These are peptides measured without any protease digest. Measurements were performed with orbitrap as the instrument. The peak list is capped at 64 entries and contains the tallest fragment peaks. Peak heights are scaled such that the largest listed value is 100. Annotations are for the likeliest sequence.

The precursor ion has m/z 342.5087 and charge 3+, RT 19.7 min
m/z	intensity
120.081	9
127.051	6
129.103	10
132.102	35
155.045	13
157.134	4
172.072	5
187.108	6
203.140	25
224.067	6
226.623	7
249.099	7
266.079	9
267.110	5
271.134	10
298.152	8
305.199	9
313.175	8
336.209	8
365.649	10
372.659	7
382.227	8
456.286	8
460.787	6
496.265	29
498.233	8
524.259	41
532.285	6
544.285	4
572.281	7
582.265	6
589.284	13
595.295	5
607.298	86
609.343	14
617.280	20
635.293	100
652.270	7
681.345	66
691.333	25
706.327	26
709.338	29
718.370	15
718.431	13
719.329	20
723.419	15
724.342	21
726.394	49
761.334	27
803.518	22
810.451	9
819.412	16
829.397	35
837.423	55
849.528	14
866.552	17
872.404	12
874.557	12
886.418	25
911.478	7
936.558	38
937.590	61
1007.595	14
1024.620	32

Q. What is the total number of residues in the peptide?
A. It has 9 residues.

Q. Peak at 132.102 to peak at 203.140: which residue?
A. Between the peaks lies a gap of 71.038, matching alanine (A), for which the residue mass is 71.037.

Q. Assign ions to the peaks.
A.
132.102 y1
155.045 b2-NH3
172.072 b2
203.140 y2
313.175 y5²⁺
726.394 y6
837.423 y7-NH3
911.478 y8

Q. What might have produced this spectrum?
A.
* NGQTREHAL: 99%

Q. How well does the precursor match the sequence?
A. A theoretical m/z of 342.5089 puts the error at -0.7 ppm.

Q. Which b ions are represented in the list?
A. b2.

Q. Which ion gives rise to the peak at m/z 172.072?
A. Peak m/z 172.072 -> b2: the first 2 residues (NG), charge 1+.